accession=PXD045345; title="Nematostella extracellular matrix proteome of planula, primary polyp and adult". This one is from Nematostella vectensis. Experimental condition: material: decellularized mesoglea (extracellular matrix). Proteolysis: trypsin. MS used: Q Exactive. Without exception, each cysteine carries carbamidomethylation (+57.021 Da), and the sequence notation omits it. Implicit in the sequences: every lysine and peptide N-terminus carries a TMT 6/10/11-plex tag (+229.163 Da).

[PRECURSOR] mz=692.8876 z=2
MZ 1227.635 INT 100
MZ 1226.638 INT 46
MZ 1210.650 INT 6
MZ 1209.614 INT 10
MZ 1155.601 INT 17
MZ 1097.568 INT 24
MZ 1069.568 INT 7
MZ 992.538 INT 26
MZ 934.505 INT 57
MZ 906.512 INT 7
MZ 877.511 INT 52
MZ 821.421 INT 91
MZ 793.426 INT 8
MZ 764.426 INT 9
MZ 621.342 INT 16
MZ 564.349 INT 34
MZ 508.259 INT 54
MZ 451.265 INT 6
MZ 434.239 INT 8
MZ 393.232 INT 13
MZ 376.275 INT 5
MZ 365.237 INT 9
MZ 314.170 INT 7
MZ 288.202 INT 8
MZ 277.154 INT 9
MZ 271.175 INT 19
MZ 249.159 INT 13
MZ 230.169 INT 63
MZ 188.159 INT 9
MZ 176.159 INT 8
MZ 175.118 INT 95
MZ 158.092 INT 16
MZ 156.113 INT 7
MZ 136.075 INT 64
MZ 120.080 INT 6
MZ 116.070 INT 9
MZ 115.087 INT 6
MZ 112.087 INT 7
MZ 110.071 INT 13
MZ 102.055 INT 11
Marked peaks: 175.118 [y1] | 288.202 [y2] | 451.265 [y3] | 564.349 [y4] | 764.426 [y6] | 877.511 [y7] | 992.538 [y8] | 393.232 [b1] | 508.259 [b2] | 621.342 [b3] | 821.421 [b5] | 934.505 [b6] | 1097.568 [b7] | 1210.650 [b8] | 158.092 [y1-NH3] | 271.175 [y2-NH3] | 434.239 [y3-NH3] | 365.237 [a1] | 793.426 [a5] | 906.512 [a6] | 1069.568 [a7] | 249.159 [int. LY-CO] | 277.154 [int. LY] | 314.170 [int. LAE] | 102.055 [E immonium] | 112.087 [R-NH3 immonium] | 136.075 [Y immonium] | 230.169 [intact tag]
Likeliest peptide: YDLAELYLR (confidence 0.99)
Modified residues: only the fixed ones | Mass error: +0.4 ppm | Cleavages seen: 7 of 8 | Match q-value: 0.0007 | Protein match: Tetratricopeptide repeat domain 21B (NEMVEDRAFT_v1g80474, A7RGG0) | Protein's organism: Nematostella vectensis | Measured neutral mass: 1383.761 Da